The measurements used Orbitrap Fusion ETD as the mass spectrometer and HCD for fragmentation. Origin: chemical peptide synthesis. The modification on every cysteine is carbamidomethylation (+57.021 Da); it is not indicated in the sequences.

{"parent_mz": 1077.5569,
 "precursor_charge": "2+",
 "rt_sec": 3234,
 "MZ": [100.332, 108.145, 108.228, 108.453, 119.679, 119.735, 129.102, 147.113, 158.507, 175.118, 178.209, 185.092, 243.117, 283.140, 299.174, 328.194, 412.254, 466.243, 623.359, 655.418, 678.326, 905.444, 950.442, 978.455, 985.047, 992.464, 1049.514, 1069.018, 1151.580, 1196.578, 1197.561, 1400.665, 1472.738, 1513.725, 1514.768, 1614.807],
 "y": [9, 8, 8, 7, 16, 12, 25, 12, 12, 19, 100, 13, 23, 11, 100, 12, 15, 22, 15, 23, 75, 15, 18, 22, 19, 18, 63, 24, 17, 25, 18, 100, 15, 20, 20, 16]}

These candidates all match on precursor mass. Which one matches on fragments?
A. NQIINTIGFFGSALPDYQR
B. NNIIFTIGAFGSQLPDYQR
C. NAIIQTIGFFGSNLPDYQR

C

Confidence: near certain, 99%
Peak identities:
1400.665 → y12
299.174 → b3
678.326 → y5
1049.514 → y9
1196.578 → y10
1069.018 → precursor-NH3++
466.243 → y3
1513.725 → y13
175.118 → y1
985.047 → y17++
992.464 → y8
1614.807 → y14
905.444 → y7
623.359 → b6-H2O
412.254 → b4